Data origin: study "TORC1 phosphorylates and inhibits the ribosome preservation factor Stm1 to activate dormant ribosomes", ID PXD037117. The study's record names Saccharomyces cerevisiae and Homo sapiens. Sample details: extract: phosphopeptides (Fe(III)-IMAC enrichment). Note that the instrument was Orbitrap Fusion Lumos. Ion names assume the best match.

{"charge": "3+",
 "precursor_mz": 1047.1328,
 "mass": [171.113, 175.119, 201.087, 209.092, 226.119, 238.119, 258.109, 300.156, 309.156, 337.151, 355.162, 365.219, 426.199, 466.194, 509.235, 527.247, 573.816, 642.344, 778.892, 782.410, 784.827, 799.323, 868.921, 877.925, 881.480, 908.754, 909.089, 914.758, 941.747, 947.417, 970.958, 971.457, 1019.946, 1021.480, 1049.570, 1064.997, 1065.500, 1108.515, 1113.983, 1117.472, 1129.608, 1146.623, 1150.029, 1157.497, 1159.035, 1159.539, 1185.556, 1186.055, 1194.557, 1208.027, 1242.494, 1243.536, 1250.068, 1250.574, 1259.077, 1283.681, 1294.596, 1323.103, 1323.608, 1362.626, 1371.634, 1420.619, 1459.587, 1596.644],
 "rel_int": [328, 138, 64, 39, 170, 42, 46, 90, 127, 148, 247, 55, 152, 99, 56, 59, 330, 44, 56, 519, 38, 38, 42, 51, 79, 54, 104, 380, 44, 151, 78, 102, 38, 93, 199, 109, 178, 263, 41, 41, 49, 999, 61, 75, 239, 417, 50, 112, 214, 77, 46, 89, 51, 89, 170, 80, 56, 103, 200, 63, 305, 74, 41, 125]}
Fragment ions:
175.119  y1+
782.410  y6+
881.480  y7+
1049.570  y9+
1146.623  y10+
573.816  y10++
1283.681  y11+
642.344  y11++
778.892  y14++
1019.946  y18++
1113.983  y20++
1157.497  y21++
1208.027  y22++
1243.536  y23++
1420.619  y27++
947.417  y27+++
171.113  b2+
300.156  b3+
877.925  y16-H3PO4++
970.958  y18-H3PO4++
1021.480  y19-H3PO4++
1064.997  y20-H3PO4++
1108.515  y21-H3PO4++
1159.035  y22-H3PO4++
1194.557  y23-H3PO4++
1259.077  y24-H3PO4++
1294.596  y25-H3PO4++
1323.103  y26-H3PO4++
1371.634  y27-H3PO4++
201.087  internal AE
226.119  internal PGA
258.109  internal GAE
355.162  internal AEPG
365.219  internal PPAV
426.199  internal PGAEA
527.247  internal PGAEAT
971.457  y18-H3PO4++ iso1
1065.500  y20-H3PO4++ iso1
1159.539  y22-H3PO4++ iso1
1323.608  y26-H3PO4++ iso1
Best match: VAEPGAEATSSTGEES(+79.97)GSEHPPAVPMHNKR - 0.85; VAEPGAEATSSTGEESGS(+79.97)EHPPAVPMHNKR - 0.10
The doubt is over which residue is modified.
PTMs: phosphorylation on S16 | Theoretical neutral mass: 3138.3714 Da | Intensity explained: 78% | Bonds covered: 14 of 29 | Observed mass: 3138.377 Da | Order not fixed by the main ion series: V1-A2, P4-E7, S11-T12, G13-S16, G17-E19, P22-A23, P25-K29